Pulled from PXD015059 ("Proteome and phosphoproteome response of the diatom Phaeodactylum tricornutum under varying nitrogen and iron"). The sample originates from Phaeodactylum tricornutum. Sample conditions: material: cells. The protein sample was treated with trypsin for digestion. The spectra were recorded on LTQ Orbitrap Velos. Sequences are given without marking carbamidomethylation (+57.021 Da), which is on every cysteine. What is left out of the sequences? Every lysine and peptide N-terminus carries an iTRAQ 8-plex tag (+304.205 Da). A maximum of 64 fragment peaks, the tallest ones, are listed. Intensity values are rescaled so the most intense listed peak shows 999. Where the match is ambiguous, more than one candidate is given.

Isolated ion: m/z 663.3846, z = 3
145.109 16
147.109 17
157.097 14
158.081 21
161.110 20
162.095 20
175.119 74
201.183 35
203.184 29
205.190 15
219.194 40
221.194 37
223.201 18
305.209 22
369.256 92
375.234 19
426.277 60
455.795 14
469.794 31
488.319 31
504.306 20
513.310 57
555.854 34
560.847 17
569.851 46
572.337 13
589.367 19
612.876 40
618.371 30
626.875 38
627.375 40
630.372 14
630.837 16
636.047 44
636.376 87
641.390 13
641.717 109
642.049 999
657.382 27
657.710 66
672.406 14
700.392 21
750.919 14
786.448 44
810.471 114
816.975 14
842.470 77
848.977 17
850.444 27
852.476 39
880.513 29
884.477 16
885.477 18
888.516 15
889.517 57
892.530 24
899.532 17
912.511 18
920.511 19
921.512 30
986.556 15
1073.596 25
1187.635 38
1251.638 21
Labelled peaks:
m/z 175.119: y1
m/z 305.209: intact tag
m/z 369.256: b1 2+
m/z 375.234: y3
m/z 426.277: b2 2+
m/z 469.794: b3 2+
m/z 488.319: y4
m/z 504.306: b4-H2O 2+
m/z 513.310: b4 2+
m/z 560.847: b5-H2O 2+
m/z 569.851: b5 2+
m/z 572.337: y5-NH3
m/z 589.367: y5
m/z 618.371: b6-NH3 2+
m/z 626.875: b6 2+
m/z 627.375: b6 2+ iso1
m/z 642.049: parent-CH4SO 3+
m/z 657.382: parent-H2O 3+
m/z 657.710: parent-NH3 3+
m/z 672.406: y6-CH4SO
m/z 700.392: b7 2+
m/z 750.919: b8 2+
m/z 786.448: y7-CH4SO
m/z 848.977: b10-H2O 2+
m/z 850.444: y7
m/z 899.532: y8-CH4SO
m/z 986.556: y9-CH4SO
m/z 1073.596: y10-CH4SO
m/z 1187.635: y11-CH4SO
m/z 1251.638: y11
Call: KNSSINM[Oxidation]TITVR, confident, 99%
Modified residues: oxidation on M7
Precursor mass error: -1.3 ppm
Share of listed intensity explained: 63%
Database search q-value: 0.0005
Species: Phaeodactylum tricornutum
Order not fixed by the main ion series: T10-V11